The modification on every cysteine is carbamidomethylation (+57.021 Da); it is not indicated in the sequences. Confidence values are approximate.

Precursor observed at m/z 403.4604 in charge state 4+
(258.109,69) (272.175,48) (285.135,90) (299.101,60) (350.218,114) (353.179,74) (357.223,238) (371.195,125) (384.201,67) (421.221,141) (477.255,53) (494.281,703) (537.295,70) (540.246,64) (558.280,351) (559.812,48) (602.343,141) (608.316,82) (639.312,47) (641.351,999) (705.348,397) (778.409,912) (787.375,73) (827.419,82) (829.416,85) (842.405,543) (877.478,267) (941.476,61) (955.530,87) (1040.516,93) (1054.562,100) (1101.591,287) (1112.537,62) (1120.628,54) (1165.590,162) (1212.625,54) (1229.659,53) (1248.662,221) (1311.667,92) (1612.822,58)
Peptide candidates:
- LWEQLVHFHVM(ox)R (confident)
Chemical formula: C75H111N21O17S | Calculated mass: 1609.8188 Da | Mass error: -3.9 ppm | Backbone bonds with an ion: 7 of 11 | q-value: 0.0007 | Source protein: Proteasome assembly chaperone 4 (Psmg4, P0C7N9) | Protein positions: 21-32 | Protein's organism: Mus musculus | Neutral mass: 1609.812 Da | Stretches of unproven order: L1-W2, E3-Q4, V10-R12
Peaks accounted for: a2 = 272.175; internal-LVH = 350.218; y5++ = 353.179; y3-CH4SO = 357.223; internal-EQL = 371.195; internal-VHF = 384.201; y3 = 421.221; y4-CH4SO = 494.281; b4-NH3 = 540.246; y4 = 558.280; y5-CH4SO = 641.351; y5 = 705.348; y6-CH4SO = 778.409; y6 = 842.405; y7-CH4SO = 877.478; y7 = 941.476; y8 = 1054.562; y9-NH3 = 1165.590; y10 = 1311.667

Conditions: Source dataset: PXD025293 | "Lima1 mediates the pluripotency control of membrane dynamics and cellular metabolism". Source species: Mus musculus. The proteins had been digested by trypsin. Spectra were acquired on timsTOF Pro. Fragment peaks have been charge-reduced to 1+ wherever their charge could be determined.